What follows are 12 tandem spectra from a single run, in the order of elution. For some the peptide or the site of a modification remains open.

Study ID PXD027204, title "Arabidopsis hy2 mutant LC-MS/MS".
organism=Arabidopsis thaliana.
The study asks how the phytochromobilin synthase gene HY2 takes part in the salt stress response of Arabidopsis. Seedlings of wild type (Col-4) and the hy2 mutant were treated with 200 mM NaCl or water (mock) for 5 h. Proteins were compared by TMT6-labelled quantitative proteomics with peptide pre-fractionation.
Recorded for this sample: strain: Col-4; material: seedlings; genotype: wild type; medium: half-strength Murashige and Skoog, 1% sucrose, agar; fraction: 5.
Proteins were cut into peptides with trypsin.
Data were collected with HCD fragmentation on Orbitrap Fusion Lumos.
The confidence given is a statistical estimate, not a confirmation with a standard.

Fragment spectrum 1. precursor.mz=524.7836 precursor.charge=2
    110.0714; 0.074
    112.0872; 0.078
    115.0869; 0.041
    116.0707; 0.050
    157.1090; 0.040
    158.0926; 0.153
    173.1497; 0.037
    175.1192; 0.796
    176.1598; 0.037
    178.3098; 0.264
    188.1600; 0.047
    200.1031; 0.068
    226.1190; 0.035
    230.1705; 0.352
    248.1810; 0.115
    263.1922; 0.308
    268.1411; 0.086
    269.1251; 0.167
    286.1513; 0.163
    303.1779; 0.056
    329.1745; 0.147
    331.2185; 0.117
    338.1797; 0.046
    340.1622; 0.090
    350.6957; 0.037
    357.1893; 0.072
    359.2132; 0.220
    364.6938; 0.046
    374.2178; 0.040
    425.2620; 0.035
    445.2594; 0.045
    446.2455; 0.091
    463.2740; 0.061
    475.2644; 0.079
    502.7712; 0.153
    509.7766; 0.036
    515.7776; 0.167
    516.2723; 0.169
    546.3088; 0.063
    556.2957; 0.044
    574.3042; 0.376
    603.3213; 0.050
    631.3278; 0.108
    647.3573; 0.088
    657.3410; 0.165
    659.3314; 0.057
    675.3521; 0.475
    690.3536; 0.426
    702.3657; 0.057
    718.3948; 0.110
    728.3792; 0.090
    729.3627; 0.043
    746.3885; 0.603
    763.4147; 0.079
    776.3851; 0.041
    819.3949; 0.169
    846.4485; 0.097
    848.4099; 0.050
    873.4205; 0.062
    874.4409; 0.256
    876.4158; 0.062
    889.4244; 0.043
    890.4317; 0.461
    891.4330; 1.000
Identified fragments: {"175.1192": "y1", "303.1779": "y2", "374.2178": "y3", "331.2185": "b1", "546.3088": "b3", "675.3521": "b4", "746.3885": "b5", "874.4409": "b6", "157.1090": "y1-H2O", "158.0926": "y1-NH3", "286.1513": "y2-NH3", "357.1893": "y3-NH3", "657.3410": "b4-H2O", "728.3792": "b5-H2O", "729.3627": "b5-NH3", "647.3573": "a4", "718.3948": "a5", "846.4485": "a6", "515.7776": "p-H2O²⁺", "516.2723": "p-NH3²⁺", "112.0872": "imm(R-NH3)", "230.1705": "tag ion"}
Candidate: (+229.16)-TSQEAQR
Confidence in the match: very weak
Lower-ranked matches: nothing close

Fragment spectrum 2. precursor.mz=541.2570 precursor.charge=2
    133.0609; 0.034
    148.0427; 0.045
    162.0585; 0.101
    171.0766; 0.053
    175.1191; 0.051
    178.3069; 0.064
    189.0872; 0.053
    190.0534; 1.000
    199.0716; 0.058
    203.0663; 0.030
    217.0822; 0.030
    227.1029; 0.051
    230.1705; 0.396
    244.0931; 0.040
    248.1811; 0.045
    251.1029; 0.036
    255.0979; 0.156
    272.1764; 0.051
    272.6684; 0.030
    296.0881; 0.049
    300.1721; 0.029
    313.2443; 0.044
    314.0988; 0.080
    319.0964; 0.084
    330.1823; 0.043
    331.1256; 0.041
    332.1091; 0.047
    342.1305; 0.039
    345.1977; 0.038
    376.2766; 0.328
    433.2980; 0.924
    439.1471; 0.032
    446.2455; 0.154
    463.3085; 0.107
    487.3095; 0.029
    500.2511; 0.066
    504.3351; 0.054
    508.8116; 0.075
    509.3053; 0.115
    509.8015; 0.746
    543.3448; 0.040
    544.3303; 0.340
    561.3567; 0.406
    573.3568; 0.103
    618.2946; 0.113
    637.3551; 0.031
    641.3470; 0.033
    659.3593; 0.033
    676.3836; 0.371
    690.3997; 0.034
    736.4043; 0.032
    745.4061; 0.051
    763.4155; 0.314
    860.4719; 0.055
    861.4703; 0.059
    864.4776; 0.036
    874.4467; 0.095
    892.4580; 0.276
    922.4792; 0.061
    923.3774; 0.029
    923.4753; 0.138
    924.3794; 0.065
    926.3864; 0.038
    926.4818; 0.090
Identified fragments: {"376.2766": "y1", "433.2980": "y2", "561.3567": "y3", "676.3836": "y4", "763.4155": "y5", "892.4580": "y6", "190.0534": "b1", "319.0964": "b2", "543.3448": "y3-H2O", "544.3303": "y3-NH3", "659.3593": "y4-NH3", "330.1823": "y4-NH3²⁺", "745.4061": "y5-H2O", "874.4467": "y6-H2O", "255.0979": "b2-CH4SO", "342.1305": "b3-CH4SO", "162.0585": "a1", "189.0872": "ES-CO internal", "199.0716": "ES-H2O internal", "203.0663": "SD internal", "217.0822": "ES internal", "244.0931": "DQ internal", "314.0988": "ESD-H2O internal", "331.1256": "SDQ internal", "332.1091": "ESD internal", "230.1705": "tag ion"}
Candidate: (+42.01)-M(+15.99)ESDQGK(+229.16)
Confidence in the match: strong
Lower-ranked matches: nothing close
Mass error: +3.2 ppm
Order not fixed by the main ion series: none

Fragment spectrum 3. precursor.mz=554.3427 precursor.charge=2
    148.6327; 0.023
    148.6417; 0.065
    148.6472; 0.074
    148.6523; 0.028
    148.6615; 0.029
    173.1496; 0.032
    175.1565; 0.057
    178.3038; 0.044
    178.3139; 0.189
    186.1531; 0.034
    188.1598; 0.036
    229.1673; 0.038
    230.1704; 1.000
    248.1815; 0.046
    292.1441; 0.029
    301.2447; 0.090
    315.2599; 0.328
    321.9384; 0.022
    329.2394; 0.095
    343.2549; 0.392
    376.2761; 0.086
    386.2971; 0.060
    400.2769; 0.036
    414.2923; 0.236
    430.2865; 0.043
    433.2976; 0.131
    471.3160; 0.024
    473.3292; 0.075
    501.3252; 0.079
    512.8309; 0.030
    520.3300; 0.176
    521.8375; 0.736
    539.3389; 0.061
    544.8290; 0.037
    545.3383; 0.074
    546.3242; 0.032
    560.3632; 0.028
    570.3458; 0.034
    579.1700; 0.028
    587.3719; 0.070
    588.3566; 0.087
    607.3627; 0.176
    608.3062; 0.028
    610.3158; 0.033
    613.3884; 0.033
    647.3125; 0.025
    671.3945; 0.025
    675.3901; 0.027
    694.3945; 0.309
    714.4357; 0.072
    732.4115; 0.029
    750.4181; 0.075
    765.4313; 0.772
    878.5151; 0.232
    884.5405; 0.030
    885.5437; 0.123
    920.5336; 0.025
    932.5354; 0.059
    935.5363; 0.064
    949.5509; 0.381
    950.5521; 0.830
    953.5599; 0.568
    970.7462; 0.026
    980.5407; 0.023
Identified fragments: {"376.2761": "y1", "520.3300": "y3", "607.3627": "y4", "694.3945": "y5", "765.4313": "y6", "343.2549": "b1", "414.2923": "b2", "501.3252": "b3", "588.3566": "b4", "732.4115": "b6", "570.3458": "b4-H2O", "315.2599": "a1", "386.2971": "a2", "473.3292": "a3", "560.3632": "a4", "545.3383": "p-H2O²⁺", "230.1704": "tag ion"}
Candidate: (+229.16)-LASSGSK(+229.16)
Confidence in the match: very weak
Lower-ranked matches: (+229.16)-LASGSSK(+229.16) [very weak]

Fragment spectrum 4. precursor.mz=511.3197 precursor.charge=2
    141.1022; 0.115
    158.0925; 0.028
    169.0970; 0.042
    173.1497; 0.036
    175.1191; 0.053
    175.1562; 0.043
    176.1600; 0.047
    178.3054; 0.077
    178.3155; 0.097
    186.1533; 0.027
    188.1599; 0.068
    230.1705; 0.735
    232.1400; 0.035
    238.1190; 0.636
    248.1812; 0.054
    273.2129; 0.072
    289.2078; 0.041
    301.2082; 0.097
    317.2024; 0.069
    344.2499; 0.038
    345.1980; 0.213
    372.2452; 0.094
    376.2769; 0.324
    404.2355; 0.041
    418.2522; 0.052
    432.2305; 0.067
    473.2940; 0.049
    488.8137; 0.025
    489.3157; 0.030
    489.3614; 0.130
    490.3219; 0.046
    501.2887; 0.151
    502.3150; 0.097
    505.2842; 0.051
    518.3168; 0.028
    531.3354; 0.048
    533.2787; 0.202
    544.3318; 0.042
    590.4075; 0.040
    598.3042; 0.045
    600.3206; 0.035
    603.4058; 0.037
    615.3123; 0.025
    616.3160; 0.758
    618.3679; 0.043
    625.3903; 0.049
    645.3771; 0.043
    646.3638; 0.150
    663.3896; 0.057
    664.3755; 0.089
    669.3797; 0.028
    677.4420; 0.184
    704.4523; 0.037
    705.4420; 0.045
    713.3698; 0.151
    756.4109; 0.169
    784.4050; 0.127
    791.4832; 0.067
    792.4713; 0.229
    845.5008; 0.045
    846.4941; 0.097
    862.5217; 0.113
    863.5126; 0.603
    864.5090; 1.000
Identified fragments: nothing assigned
Candidate: unknown

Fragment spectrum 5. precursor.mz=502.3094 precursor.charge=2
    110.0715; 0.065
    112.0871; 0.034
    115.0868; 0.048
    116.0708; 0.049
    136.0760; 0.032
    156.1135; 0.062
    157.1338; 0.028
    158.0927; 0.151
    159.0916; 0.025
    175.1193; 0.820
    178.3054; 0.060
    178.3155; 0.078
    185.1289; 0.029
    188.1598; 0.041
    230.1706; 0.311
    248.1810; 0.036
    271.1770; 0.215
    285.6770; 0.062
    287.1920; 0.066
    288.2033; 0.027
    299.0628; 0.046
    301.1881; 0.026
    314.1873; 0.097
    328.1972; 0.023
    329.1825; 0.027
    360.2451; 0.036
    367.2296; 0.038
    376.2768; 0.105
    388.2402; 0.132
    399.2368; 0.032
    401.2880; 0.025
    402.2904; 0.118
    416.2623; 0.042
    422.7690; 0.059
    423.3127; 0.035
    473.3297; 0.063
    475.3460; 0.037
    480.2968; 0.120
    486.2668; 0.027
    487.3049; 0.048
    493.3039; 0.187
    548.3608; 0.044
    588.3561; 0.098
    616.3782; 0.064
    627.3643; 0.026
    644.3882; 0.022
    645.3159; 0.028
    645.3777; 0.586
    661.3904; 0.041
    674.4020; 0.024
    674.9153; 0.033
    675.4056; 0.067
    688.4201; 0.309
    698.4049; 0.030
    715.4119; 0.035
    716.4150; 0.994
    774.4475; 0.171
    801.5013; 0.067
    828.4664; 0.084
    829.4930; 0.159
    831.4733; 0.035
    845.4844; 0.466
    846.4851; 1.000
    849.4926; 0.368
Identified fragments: {"175.1193": "y1", "288.2033": "y2", "416.2623": "y4", "616.3782": "y6", "287.1920": "b1", "388.2402": "b2", "588.3561": "b4", "645.3777": "b5", "716.4150": "b6", "829.4930": "b7", "158.0927": "y1-NH3", "271.1770": "y2-NH3", "399.2368": "y4-NH3", "486.2668": "y5-NH3", "627.3643": "b5-H2O", "698.4049": "b6-H2O", "360.2451": "a2", "473.3297": "a3", "688.4201": "a6", "801.5013": "a7", "493.3039": "p-H2O²⁺", "157.1338": "AI-CO internal", "185.1289": "AI internal", "329.1825": "ISGA internal", "112.0871": "imm(R-NH3)", "230.1706": "tag ion"}
Candidate: (+229.16)-GTISGAIR
Confidence in the match: moderate
Lower-ranked matches: nothing close

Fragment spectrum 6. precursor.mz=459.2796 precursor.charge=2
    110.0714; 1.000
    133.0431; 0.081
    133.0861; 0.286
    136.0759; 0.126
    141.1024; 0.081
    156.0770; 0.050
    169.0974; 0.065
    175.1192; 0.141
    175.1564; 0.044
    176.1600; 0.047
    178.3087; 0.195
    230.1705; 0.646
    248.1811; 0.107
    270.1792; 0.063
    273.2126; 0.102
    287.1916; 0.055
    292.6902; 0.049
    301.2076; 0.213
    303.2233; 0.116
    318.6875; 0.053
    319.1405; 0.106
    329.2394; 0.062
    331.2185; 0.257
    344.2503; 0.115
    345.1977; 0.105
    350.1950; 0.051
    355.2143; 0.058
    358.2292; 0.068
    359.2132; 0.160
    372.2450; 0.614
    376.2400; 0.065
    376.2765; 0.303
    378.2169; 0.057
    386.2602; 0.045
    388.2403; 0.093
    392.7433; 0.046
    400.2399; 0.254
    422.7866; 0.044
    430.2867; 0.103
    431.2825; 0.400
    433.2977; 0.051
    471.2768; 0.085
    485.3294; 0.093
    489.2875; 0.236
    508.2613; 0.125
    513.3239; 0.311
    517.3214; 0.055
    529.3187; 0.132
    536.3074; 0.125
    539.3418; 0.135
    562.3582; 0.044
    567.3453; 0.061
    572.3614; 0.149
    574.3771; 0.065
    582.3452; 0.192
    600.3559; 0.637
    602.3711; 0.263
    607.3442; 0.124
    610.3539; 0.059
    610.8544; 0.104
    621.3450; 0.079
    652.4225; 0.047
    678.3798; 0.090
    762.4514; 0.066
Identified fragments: {"175.1192": "y1", "331.2185": "y2", "489.2875": "y4", "301.2076": "b1", "372.2450": "b2", "400.2399": "y3-H2O", "471.2768": "y4-H2O", "273.2126": "a1", "344.2503": "a2", "230.1705": "tag ion"}
Candidate: (+229.16)-AAGASRR
Confidence in the match: weak
Lower-ranked matches: nothing close

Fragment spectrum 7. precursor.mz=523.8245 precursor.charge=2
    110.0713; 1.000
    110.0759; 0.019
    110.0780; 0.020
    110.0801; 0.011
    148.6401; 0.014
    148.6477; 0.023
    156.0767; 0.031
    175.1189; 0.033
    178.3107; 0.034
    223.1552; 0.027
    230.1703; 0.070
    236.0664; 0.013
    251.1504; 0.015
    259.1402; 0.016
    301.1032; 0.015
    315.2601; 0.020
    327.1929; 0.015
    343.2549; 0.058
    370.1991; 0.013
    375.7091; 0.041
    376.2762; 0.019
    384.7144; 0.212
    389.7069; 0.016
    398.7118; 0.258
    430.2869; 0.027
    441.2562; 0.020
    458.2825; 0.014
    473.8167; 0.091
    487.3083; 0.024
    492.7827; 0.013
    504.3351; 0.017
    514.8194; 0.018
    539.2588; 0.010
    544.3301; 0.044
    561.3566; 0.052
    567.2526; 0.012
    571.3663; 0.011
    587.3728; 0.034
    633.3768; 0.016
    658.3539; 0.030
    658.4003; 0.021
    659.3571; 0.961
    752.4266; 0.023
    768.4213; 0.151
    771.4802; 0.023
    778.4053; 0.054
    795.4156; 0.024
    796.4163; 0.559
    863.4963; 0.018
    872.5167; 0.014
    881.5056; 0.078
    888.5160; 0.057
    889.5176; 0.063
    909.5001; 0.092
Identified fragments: nothing assigned
Candidate: not identified

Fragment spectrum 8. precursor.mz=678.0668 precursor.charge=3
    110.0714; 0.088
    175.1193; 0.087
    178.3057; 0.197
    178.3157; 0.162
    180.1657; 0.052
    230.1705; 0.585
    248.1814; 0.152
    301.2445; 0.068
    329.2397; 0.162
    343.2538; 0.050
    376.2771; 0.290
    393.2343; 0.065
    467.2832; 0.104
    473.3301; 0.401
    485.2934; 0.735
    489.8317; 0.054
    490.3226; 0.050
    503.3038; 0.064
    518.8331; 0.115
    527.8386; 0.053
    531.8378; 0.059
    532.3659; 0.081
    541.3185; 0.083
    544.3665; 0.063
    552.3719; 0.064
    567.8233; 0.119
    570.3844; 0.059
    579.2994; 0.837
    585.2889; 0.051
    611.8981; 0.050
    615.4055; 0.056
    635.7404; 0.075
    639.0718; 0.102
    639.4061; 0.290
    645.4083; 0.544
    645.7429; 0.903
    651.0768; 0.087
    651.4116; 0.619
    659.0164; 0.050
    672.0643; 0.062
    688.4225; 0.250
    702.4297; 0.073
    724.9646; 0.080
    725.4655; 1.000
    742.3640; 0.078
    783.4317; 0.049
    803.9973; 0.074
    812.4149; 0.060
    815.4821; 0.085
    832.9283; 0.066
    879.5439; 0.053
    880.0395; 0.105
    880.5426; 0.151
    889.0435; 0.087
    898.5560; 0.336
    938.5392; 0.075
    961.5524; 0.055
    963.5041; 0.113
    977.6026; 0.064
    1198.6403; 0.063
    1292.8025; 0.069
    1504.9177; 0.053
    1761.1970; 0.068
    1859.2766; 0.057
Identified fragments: nothing assigned
Candidate: none found

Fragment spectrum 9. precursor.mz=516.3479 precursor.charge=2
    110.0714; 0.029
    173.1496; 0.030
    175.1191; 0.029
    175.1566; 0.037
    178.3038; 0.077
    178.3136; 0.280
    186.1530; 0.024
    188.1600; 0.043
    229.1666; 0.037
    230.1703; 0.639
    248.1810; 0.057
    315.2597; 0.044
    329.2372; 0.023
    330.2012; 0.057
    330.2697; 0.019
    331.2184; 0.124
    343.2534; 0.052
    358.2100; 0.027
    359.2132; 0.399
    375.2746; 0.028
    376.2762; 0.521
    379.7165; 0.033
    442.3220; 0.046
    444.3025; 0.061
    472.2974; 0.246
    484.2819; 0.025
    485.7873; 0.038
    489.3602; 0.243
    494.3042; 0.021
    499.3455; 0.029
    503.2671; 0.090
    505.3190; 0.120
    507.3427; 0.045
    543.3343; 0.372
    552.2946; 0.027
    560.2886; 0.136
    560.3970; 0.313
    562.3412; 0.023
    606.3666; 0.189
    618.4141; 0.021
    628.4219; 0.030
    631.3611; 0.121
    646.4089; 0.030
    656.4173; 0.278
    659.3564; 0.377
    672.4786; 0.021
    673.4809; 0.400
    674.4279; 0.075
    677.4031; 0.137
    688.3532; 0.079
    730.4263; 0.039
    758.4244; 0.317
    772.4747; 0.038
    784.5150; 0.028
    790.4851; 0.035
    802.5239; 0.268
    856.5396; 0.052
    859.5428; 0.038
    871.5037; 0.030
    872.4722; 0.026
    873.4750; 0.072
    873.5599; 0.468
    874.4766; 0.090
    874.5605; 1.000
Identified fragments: nothing assigned
Candidate: no confident match

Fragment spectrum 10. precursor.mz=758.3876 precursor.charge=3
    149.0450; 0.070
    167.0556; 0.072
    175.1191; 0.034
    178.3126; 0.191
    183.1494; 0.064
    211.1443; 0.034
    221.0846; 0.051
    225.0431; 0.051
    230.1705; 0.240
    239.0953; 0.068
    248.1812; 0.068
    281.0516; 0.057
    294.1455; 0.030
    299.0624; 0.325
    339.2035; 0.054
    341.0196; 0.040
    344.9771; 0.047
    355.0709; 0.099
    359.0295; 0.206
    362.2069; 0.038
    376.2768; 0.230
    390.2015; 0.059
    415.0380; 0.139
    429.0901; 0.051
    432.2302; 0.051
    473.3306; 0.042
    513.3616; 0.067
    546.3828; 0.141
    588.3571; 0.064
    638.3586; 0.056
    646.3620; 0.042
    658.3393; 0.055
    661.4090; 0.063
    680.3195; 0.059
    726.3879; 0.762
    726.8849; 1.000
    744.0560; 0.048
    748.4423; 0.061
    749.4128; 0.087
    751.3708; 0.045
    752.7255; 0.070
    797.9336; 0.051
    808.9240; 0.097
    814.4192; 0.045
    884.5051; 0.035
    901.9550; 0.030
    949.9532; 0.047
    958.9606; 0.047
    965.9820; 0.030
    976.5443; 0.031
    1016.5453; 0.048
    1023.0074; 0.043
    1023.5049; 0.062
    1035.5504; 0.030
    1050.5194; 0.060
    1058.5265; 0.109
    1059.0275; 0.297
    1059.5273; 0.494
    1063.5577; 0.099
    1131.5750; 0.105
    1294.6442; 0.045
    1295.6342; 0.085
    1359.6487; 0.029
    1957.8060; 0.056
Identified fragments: nothing assigned
Candidate: no confident match

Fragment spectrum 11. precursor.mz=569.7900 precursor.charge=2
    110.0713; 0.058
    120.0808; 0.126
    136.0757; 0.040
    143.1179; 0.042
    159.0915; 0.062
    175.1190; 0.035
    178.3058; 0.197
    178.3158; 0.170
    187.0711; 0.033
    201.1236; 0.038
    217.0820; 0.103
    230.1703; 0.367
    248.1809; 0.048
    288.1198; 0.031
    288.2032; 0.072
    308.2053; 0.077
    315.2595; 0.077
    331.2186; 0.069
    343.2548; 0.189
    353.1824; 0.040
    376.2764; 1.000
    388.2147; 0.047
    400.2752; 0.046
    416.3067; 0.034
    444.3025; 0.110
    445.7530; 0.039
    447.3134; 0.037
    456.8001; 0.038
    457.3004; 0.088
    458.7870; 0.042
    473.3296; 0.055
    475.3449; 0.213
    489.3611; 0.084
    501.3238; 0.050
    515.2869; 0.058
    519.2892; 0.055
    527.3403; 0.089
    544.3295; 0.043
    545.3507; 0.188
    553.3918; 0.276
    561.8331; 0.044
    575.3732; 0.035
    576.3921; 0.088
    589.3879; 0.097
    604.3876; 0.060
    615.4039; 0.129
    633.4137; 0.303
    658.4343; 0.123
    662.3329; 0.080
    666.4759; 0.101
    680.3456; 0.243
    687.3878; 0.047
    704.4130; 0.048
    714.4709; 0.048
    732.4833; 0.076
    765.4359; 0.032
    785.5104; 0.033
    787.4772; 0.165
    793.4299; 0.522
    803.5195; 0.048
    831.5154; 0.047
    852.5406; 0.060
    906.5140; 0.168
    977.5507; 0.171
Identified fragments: nothing assigned
Candidate: unassigned

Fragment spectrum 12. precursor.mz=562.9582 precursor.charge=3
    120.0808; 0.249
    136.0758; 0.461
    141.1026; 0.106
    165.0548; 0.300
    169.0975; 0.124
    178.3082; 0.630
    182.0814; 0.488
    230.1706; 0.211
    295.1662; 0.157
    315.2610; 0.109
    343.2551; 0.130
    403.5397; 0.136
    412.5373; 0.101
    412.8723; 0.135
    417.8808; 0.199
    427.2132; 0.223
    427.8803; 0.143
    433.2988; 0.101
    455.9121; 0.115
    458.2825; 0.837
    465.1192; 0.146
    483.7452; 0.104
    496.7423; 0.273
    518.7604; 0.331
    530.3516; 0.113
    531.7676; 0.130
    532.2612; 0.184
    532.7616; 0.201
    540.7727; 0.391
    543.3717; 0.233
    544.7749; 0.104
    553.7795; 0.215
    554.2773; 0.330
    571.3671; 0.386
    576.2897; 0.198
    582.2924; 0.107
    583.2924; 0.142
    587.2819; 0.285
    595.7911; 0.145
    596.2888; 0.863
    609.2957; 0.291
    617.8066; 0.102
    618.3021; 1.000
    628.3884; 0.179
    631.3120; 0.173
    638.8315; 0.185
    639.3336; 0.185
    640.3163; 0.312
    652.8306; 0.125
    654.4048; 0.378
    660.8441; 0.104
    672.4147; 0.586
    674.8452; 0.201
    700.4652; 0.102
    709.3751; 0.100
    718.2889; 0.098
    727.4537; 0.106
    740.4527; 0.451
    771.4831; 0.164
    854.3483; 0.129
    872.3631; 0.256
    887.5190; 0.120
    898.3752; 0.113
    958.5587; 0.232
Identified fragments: nothing assigned
Candidate: none found